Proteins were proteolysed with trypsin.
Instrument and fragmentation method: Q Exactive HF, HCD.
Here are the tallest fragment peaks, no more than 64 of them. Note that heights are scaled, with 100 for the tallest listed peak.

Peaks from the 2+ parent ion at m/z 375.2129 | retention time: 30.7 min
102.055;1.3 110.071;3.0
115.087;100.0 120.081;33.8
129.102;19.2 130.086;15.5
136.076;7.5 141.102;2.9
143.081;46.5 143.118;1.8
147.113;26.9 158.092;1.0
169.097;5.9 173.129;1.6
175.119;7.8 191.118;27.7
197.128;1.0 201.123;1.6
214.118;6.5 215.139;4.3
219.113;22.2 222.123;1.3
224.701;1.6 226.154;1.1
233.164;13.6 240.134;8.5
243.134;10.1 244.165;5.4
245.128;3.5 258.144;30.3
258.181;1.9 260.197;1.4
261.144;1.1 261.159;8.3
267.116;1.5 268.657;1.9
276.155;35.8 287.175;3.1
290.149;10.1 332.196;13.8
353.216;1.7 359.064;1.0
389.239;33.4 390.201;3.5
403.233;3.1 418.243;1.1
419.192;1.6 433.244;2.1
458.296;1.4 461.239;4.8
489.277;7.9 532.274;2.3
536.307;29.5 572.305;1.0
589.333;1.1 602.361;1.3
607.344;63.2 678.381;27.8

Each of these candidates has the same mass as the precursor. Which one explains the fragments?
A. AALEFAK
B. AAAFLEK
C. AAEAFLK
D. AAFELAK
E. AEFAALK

B fits best.

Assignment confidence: confident, 99%
Fragment ions: 147.113 is y(1)+ | 276.155 is y(2)+ | 389.239 is y(3)+ | 536.307 is y(4)+ | 268.657 is y(4)++ | 607.344 is y(5)+ | 678.381 is y(6)+ | 143.081 is b(2)+ | 214.118 is b(3)+ | 129.102 is y(1)-H2O+ | 130.086 is y(1)-NH3+ | 258.144 is y(2)-H2O+ | 589.333 is y(5)-H2O+ | 115.087 is a(2)+ | 191.118 is internal AF-CO | 215.139 is internal LE-CO | 219.113 is internal AF | 233.164 is internal FL-CO | 243.134 is internal LE | 261.159 is internal FL | 290.149 is internal AAF | 332.196 is internal AFL | 390.201 is internal FLE | 403.233 is internal AAFL | 461.239 is internal AFLE | 102.055 is immonium E | 120.081 is immonium F